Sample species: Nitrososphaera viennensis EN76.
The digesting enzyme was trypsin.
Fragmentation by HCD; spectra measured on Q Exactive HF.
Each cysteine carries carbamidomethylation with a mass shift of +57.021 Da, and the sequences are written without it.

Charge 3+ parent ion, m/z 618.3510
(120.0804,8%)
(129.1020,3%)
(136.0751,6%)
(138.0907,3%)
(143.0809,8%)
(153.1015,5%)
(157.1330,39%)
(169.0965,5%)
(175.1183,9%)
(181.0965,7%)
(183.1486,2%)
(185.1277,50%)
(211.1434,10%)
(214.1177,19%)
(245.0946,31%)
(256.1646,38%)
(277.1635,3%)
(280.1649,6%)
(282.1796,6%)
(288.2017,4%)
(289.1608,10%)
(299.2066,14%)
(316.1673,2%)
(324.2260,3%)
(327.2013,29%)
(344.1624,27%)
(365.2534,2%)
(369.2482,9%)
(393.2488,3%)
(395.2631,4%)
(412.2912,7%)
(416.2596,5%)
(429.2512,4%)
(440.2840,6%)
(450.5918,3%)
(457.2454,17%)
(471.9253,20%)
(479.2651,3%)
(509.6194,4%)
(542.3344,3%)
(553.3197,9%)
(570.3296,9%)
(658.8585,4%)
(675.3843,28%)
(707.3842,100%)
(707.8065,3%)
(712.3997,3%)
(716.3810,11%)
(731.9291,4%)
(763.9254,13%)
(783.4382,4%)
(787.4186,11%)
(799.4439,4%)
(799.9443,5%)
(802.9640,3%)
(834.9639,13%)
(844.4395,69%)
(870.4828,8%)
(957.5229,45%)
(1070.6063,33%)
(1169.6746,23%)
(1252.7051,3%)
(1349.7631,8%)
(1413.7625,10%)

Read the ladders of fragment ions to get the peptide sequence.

Neutral precursor mass: 1852.031 Da, from m/z 618.3510 at charge 3+.

y ions read from the C-terminal end; the starting point is water plus a proton (19.018):
y1 175.1183: +156.1005 = R
y2 288.2017: +113.0834 = L/I
y3 416.2596: +128.0579 = Q
y4 553.3197: +137.0601 = H
y5 716.3810: +163.0613 = Y
y6 787.4186: +71.0376 = A
y7 844.4395: +57.0209 = G
y8 957.5229: +113.0834 = L/I
y9 1070.6063: +113.0834 = L/I
y10 1169.6746: +99.0683 = V
y12 1413.7625: +244.0879 = possibly D + E, or M(+15.99) + P (order not shown)
From the last y ion up to MH+: 439.28 = residues left unassigned

b series | from N-terminus | start H+ (1.007):
b2 185.1277: +184.1204 = possibly A + L/I (order not shown)
b3 256.1646: +71.0369 = A
b4 327.2013: +71.0367 = A
b5 440.2840: +113.0827 = L/I
b ion 783.4382: +343.1542 = residues left unassigned

That gives <184.1204>AAL<244.0879>VLLGAYHQLR; these steps do not settle the rest. I and L are not distinguished.

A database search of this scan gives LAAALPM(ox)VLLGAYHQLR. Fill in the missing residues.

184.1204 = LA (calculated 184.121)
244.0879 = PM(ox) (calculated 244.088)
Its calculated mass is 1852.039 Da, and the precursor gives 1852.031.

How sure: firm, 99%
Fragment ions:
ion	m/z
y12++	707.3842
y7+	844.4395
b2+	185.1277
y8+	957.5229
a2+	157.1330
b3+	256.1646
y9+	1070.6063
int. PM(ox)	245.0946
b4+	327.2013
y12-CH4SO++	675.3843
int. PM(ox)V	344.1624
y10+	1169.6746
int. AAA	214.1177
int. LPM(ox)V	457.2454
a4+	299.2066
y13++	763.9254
y15++	834.9639
y6+	787.4186
y5+	716.3810
int. LP	211.1434
y12+	1413.7625
y4+	553.3197
y1+	175.1183
int. PM(ox)VLL	570.3296
y16++	870.4828
int. AA	143.0809
y12-CH4SO+	1349.7631
a5+	412.2912
int. ALP	282.1796
b5+	440.2840
imm Y	136.0751
y3+	416.2596
y14++ iso1	799.9443
y13-CH4SO++	731.9291
y2+	288.2017
y11++	658.8585
b8+	783.4382
y14++	799.4439
y15-CH4SO++	802.9640
y11-CH4SO+	1252.7051
y8++	479.2651
y4++	277.1635
int. LP-CO	183.1486